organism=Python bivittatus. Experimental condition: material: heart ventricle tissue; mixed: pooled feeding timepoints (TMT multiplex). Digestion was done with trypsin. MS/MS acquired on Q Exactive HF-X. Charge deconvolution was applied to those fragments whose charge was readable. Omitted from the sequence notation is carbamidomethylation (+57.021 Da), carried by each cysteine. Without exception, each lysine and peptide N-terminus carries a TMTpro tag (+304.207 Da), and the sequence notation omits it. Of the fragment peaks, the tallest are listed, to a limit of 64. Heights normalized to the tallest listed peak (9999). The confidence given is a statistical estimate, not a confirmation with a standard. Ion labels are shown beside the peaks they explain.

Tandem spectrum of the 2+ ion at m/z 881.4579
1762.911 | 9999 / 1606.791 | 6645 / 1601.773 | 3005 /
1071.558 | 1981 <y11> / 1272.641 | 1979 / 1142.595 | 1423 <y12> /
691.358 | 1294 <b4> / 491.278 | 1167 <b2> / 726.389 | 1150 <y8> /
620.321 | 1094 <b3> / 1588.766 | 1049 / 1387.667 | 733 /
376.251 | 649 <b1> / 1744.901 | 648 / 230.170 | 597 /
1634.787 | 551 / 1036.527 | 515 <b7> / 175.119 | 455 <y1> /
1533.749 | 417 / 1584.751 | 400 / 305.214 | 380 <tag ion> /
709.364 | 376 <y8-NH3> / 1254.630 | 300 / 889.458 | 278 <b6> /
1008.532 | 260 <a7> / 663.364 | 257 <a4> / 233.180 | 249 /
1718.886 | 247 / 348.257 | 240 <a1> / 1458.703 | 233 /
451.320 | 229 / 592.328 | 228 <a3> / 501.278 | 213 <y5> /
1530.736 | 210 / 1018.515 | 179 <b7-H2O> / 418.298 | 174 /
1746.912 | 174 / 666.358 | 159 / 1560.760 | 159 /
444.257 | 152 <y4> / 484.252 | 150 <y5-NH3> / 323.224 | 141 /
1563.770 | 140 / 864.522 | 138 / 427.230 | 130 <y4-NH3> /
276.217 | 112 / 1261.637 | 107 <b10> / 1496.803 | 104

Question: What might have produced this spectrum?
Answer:
1. ADEAPTFPGAGPATR: 0.99

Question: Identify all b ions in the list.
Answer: b1, b2, b3, b4, b6, b7 and b10.

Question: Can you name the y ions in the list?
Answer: y1, y4, y5, y8, y11 and y12.

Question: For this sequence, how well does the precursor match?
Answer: -0.3 ppm, based on a calculated m/z of 881.4582.

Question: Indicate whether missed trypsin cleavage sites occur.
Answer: Missed sites: 0.